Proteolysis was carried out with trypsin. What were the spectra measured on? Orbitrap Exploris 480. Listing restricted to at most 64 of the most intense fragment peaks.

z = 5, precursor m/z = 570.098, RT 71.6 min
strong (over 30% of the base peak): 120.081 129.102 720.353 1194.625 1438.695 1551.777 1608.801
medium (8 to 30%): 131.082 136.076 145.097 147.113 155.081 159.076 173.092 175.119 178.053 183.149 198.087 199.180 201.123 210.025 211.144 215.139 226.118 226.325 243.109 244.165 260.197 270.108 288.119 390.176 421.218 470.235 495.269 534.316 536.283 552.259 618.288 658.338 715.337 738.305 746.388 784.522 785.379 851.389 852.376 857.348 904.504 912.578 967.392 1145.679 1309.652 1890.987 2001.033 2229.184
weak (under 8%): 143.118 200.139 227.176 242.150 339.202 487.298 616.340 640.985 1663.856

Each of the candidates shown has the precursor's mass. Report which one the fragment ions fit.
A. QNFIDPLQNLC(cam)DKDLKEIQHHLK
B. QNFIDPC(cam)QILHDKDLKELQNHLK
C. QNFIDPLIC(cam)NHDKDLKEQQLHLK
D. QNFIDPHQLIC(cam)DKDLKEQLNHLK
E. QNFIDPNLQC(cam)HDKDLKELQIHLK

A fits best. Matched b and y ions: 12 for A, 7 for B, 7 for C, 7 for D and 7 for E.

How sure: very strong, 99%
Explained peaks: 120.081 is imm. F; 129.102 is y1-H2O; 147.113 is y1; 243.109 is b2; 260.197 is y2; 339.202 is internal-PLQ; 390.176 is b3; 534.316 is y4; 618.288 is b5; 715.337 is b6; 785.379 is b13-NH3++; 904.504 is y7; 1145.679 is y9; 1663.856 is y13; 1890.987 is y15; 2001.033 is y16-H2O; 2229.184 is y18